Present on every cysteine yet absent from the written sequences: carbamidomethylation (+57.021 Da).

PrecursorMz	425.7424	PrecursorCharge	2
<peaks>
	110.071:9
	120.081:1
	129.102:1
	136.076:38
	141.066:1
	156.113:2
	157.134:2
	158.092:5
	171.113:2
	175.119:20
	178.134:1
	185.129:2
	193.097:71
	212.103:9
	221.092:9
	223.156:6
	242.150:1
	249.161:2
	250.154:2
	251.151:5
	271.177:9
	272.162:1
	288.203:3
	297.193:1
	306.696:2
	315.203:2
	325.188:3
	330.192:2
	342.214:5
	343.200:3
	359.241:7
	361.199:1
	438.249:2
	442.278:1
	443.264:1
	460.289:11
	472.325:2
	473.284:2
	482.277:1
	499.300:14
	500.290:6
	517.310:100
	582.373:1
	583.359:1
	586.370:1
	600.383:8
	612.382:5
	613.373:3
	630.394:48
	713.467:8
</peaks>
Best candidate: GYIGTALR 99%
Modifications: none
Calculated monoisotopic mass: 849.4709 Da
Share of listed intensity explained: 82%
Bonds covered: 6 of 7
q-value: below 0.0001
Protein match: Biotin-dependent acetyl-/propionyl-coenzyme A carboxylase beta5 subunit (accD5, P9WQH7)
Precursor neutral mass: 849.470 Da
Matched peaks: 136.076 [Imm-Y]; 157.134 [internal AL-CO]; 158.092 [y1-NH3]; 171.113 [internal IG]; 175.119 [y1]; 185.129 [internal AL]; 193.097 [a2]; 221.092 [b2]; 250.154 [y5-H2O^2+]; 271.177 [y2-NH3]; 272.162 [internal IGT]; 288.203 [y2]; 306.696 [y6-H2O^2+]; 342.214 [y3-NH3]; 343.200 [internal IGTA]; 359.241 [y3]; 442.278 [y4-H2O]; 443.264 [y4-NH3]; 460.289 [y4]; 499.300 [y5-H2O]; 517.310 [y5]; 612.382 [y6-H2O]; 613.373 [y6-NH3]; 630.394 [y6]

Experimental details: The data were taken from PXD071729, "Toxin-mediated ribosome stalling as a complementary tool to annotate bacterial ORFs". Origin (species): Mycobacterium tuberculosis H37Rv. Proteolytic enzyme: trypsin. Instrument for these spectra: Orbitrap Eclipse.